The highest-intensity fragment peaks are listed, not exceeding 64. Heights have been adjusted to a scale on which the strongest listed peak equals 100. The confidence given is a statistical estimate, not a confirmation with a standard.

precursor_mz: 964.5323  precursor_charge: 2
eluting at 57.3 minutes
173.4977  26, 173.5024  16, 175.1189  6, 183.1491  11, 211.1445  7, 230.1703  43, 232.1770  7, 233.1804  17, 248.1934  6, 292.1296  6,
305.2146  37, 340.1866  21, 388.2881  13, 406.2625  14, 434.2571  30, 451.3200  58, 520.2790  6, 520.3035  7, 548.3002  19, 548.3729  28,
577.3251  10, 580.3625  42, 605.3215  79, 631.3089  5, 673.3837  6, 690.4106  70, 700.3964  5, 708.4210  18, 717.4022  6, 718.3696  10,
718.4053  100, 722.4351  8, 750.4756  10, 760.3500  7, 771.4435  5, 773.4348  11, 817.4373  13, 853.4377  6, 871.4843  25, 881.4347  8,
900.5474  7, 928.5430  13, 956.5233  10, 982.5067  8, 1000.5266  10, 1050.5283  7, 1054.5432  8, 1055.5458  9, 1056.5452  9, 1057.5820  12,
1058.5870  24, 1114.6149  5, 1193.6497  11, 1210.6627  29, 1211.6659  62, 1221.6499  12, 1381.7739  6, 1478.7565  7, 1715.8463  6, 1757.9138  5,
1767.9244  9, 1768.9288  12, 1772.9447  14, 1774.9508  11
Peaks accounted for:
451.32 y1 +K[+304.2071]
580.36 y2 +E
708.42 y3 +Q
871.48 y4 +Y
1000.53 y5 +E
1210.66 y7 +PL
434.26 b1 +[+304.2071]-E
548.30 b2 +N
605.32 b3 +G
718.41 b4 +L
928.54 b6 +PL
1057.58 b7 +E
690.41 y3-H2O
700.40 b4-H2O
406.26 a1
520.30 a2
577.33 a3
900.55 a6
183.15 internal LP-CO
211.14 internal LP
292.13 internal YQ
340.19 internal PLE
631.31 internal PLEYQ
760.35 internal PLEYQE
305.21 intact tag
ID: [+304.2071]-ENGLPLEYQEK[+304.2071]
Match probability: 99%
Error: -2.5 ppm
Intensity explained: 57%
Backbone bonds with an ion: 9 of 10
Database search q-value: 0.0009
Neutral mass: 1927.050 Da

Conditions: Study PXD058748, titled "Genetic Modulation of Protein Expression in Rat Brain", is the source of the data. Sample source (organism): Rattus norvegicus. Whole brain lysed in urea, Lys-C and trypsin digestion, 11-plex or 16-plex TMT labelling, offline basic reversed-phase fractionation, acidic LC-MS/MS on Orbitrap Fusion. Experimental condition: material: whole brain. Digestion protease: trypsin. The spectra come from Orbitrap Fusion, and fragmentation was by HCD.